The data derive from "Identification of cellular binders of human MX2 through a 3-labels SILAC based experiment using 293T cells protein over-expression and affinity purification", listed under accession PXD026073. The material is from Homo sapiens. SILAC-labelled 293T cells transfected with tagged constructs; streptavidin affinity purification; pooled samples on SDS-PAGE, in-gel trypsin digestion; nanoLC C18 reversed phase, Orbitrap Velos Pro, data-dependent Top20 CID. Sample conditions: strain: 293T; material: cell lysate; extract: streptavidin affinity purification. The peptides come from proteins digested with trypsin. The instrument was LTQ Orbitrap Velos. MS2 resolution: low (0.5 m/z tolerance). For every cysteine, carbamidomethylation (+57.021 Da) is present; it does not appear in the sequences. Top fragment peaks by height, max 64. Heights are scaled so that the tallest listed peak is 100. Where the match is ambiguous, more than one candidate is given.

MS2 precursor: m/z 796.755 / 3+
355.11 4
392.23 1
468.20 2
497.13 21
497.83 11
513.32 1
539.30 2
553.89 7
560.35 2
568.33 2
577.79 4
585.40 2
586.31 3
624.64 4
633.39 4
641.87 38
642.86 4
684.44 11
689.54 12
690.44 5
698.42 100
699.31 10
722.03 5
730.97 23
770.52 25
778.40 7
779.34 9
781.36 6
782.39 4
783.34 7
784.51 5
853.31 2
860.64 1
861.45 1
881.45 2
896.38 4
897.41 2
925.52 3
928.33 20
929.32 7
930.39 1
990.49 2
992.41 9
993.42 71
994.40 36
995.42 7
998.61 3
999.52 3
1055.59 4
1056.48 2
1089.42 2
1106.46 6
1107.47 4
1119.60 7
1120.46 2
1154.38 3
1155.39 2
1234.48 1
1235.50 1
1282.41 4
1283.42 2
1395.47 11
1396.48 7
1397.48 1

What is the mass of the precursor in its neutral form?
2387.243 Da, from (m/z − 1.00728) × 3.

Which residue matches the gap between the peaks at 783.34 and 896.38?
Measured gap 113.04 versus residue mass 113.08: a match to leucine or isoleucine (L/I).

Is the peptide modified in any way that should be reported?
Yes. Present: a heavy SILAC label on R4 and a SILAC label on K19.

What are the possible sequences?
INDR[+6.0201]FEFPEQLPLDEFLQK[+4.0251]
Confidence in the match: 99%

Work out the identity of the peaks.
y8 2+	497.13
y9 2+	553.89
b9 2+	577.79
b10 2+	641.87
b11-H2O 2+ or b11-NH3 2+	689.54
b11 2+	698.42
y12 2+	730.97
b6	781.36
b6 M+1	782.39
y6	783.34
y7	896.38
y7 M+1	897.41
b15 2+	925.52
b7	928.33
b7 M+1	929.32
y8	993.42
y8 M+1	994.40
b17 2+	1055.59
y9	1106.46
y9 M+1	1107.47
b18 2+	1119.60
b9	1154.38
b9 M+1	1155.39
b10	1282.41
b10 M+1	1283.42
b11	1395.47
b11 M+1	1396.48